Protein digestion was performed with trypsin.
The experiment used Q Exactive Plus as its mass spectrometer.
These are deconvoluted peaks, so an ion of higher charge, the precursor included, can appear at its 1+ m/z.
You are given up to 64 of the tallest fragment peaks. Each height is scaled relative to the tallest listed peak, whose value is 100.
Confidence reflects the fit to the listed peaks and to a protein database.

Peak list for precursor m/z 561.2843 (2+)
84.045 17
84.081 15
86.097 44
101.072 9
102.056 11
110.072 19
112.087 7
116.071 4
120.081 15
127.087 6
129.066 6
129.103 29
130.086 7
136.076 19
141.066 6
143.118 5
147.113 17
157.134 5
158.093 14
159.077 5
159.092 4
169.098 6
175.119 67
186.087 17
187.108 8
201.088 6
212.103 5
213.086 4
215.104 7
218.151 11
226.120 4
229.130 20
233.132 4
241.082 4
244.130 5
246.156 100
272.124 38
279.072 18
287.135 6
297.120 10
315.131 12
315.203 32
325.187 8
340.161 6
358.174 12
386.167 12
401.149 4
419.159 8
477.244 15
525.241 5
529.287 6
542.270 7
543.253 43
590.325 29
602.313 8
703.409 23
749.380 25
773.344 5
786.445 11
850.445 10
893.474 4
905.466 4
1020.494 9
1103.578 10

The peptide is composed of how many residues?
Peptide length = 10 residues.

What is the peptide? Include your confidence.
DGVM(+15.99)IINTSR, 0.98

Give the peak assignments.
175.119 = y1 | 477.244 = y4 | 590.325 = y5 | 703.409 = y6 | 850.445 = y7 | 272.124 = b3 | 419.159 = b4 | 158.093 = y1-NH3 | 786.445 = y7-CH4SO | 401.149 = b4-H2O | 244.130 = a3 | 529.287 = parent-CH4SO(2+) | 86.097 = imm(L/I) | 112.087 = imm(R-NH3)

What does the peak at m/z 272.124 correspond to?
m/z 272.124 is b3: the first 3 residues (DGV), charge 1+.

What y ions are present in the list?
y1, y4, y5, y6 and y7.

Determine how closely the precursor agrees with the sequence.
With a calculated m/z of 561.2846, the error comes to -0.5 ppm.

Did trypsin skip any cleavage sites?
No, none.